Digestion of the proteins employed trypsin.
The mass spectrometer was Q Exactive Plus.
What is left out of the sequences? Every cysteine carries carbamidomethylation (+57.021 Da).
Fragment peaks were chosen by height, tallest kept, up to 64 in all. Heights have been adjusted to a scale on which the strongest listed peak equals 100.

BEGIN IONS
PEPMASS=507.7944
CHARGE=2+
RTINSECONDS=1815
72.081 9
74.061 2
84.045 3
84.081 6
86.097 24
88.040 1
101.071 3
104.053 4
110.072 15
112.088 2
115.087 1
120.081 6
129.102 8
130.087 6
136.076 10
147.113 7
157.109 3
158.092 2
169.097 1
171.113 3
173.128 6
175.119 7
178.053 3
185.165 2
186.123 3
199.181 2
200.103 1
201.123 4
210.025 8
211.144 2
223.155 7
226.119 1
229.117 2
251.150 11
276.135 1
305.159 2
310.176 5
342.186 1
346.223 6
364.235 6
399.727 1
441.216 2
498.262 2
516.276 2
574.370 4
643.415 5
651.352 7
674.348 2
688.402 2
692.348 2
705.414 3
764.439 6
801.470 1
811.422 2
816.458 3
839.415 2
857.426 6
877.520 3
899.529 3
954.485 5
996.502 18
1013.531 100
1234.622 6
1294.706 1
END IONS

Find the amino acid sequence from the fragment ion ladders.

The uncharged mass of the precursor at m/z 507.7944 (2+) is 1013.574 Da.

y ladder, read from the C-terminal end, beginning with water plus a proton (19.018):
y1 147.113: +128.095 = K
y2 310.176: +163.063 = Y
y3 441.216: +131.040 = M
y5 651.352: +210.136 = tentatively L/I + P, order unknown
y6 764.439: +113.087 = L/I
y7 877.520: +113.081 = L/I
Intact peptide (MH+) less the final y ion: 137.06 = H

From a start of one proton (1.007), the b ions read from the N-terminal end:
b2 251.150: +250.143 = tentatively H + L/I, order unknown
b3 364.235: +113.085 = L/I
b5 574.370: +210.135 = tentatively L/I + P, order unknown
b6 705.414: +131.044 = M
MH+ minus water minus the last b ion: 291.16 = tentatively K + Y, order unknown

That gives HLL(210.135 Da)MYK; these steps do not settle the rest. I and L are not distinguished.

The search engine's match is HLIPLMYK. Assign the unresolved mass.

The gap of 210.135 is PL, calculated 210.137.
Calculated mass 1013.573 Da; observed 1013.574 Da.

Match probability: 0.99
Peak assignments: 84.081 -> immonium K-NH3, 86.097 -> immonium L/I, 104.053 -> immonium M, 110.072 -> immonium H, 129.102 -> y1-H2O, 130.087 -> y1-NH3, 136.076 -> immonium Y, 147.113 -> y1, 223.155 -> a2, 251.150 -> b2, 310.176 -> y2, 342.186 -> PLM internal, 346.223 -> b3-H2O, 364.235 -> b3, 441.216 -> y3, 574.370 -> b5, 651.352 -> y5, 705.414 -> b6, 764.439 -> y6, 877.520 -> y7